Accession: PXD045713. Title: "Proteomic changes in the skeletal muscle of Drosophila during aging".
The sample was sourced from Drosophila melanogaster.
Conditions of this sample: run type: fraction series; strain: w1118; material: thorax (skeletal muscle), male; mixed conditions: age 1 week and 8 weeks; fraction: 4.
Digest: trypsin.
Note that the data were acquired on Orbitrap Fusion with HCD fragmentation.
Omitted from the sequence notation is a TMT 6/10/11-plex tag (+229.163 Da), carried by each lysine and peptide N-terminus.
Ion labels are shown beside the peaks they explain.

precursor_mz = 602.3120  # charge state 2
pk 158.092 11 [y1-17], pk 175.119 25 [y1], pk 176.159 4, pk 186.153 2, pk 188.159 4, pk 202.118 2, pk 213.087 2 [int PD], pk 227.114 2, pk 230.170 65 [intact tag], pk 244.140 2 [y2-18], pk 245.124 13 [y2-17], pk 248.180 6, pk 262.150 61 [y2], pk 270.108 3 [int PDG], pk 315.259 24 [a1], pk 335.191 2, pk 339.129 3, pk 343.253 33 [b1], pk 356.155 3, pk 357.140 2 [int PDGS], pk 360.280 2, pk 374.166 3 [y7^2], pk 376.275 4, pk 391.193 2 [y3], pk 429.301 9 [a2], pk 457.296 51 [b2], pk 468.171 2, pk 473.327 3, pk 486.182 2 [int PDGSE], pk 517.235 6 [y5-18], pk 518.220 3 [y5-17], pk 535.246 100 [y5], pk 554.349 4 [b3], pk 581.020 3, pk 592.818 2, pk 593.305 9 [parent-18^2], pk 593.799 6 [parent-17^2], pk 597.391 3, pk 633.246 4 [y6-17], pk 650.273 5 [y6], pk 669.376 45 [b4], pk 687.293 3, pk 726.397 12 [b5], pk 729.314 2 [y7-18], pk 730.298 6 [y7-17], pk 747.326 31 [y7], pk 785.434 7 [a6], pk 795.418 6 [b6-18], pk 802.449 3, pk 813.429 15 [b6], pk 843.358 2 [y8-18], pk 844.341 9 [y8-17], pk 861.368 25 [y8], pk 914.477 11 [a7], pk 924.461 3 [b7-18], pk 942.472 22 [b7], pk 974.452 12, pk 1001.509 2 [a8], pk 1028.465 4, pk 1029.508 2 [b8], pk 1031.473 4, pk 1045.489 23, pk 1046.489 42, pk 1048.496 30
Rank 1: LNPDGSESR
Probability: 99%
Modifications: only the fixed ones
Explained intensity: 79%
Bonds covered: 8 of 8
Observed mass: 1202.609 Da
Order not fixed by the main ion series: none